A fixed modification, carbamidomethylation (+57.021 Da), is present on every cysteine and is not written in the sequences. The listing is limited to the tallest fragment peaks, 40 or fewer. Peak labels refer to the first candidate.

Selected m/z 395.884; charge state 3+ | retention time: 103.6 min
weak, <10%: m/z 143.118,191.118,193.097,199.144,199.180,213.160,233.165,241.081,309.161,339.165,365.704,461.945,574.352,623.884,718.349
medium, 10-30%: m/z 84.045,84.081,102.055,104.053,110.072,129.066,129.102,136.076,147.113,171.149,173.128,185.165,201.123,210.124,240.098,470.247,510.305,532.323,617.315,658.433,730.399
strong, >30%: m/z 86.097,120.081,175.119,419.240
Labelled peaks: 175.119 y1 +R, 470.247 y4 +SAH, 617.315 y5 +F, 309.161 y5 2+, 730.399 y6 +L, 365.704 y6 2+, 240.098 b2-H2O, 241.081 b2-NH3, 339.165 b3-H2O, 102.055 a1, 171.149 VV-CO internal, 185.165 VL-CO internal, 199.144 VV internal, 213.160 VL internal, 84.045 imm. E-H2O, 86.097 imm. L/I, 110.072 imm. H, 120.081 imm. F
First choice: EQVVLFSAHR
Estimated confidence: 0.90
Modified residues: none
Matched intensity: 57%
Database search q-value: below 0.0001

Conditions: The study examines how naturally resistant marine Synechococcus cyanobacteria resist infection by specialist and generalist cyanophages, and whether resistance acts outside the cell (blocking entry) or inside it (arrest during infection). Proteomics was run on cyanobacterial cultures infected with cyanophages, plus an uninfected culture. The sample: organism: Synechococcus; treatment: cyanophage infection. enzyme=trypsin. Acquired on Q Exactive with HCD.